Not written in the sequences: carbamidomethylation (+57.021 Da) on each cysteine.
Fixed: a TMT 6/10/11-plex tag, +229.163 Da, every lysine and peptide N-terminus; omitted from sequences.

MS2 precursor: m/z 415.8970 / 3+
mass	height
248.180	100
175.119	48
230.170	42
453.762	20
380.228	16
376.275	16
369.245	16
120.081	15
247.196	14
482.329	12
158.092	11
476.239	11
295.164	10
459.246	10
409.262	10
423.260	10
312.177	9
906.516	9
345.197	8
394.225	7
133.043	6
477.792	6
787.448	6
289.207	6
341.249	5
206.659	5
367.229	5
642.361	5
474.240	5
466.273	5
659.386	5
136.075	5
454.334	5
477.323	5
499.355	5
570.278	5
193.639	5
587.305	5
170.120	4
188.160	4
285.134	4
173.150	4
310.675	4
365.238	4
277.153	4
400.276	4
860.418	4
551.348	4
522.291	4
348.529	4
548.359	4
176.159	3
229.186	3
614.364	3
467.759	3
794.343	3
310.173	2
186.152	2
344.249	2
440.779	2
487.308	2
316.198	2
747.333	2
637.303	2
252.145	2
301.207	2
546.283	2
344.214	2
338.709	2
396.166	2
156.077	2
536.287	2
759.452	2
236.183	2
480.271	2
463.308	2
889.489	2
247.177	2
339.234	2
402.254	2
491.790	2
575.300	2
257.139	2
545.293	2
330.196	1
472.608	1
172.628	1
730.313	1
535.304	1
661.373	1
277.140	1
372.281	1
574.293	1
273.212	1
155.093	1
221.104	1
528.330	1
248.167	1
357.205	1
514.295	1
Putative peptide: RLCQFHR - 90%
PTMs: only the fixed ones
Calculated mass: 1244.6763 Da
Precursor error: -5.7 ppm
Bonds covered: 6 of 6
Protein: Mitotic checkpoint protein BUB3 (BUB3, O43684)
Organism: Homo sapiens
Measured neutral mass: 1244.669 Da
Peaks accounted for:
175.119,y1
312.177,y2
459.246,y3
587.305,y4
747.333,y5
860.418,y6
193.639,b1^2
499.355,b2
659.386,b3
330.196,b3^2
787.448,b4
394.225,b4^2
467.759,b5^2
536.287,b6^2
158.092,y1-NH3
570.278,y4-NH3
730.313,y5-NH3
482.329,b2-NH3
642.361,b3-NH3
759.452,a4
120.081,imm F
133.043,imm C(cam)
230.170,intact tag

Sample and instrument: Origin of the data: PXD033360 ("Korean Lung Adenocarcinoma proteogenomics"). Species of origin: Homo sapiens. Recorded for this sample: material: lung tissue; clinical group: never-smoker lung adenocarcinoma without EGFR or ALK alteration; extract: tryptic peptides, high-pH reversed-phase fraction, global proteome; fraction: 2. Proteolytic enzyme: trypsin. Fragmentation: HCD; instrument: Q Exactive.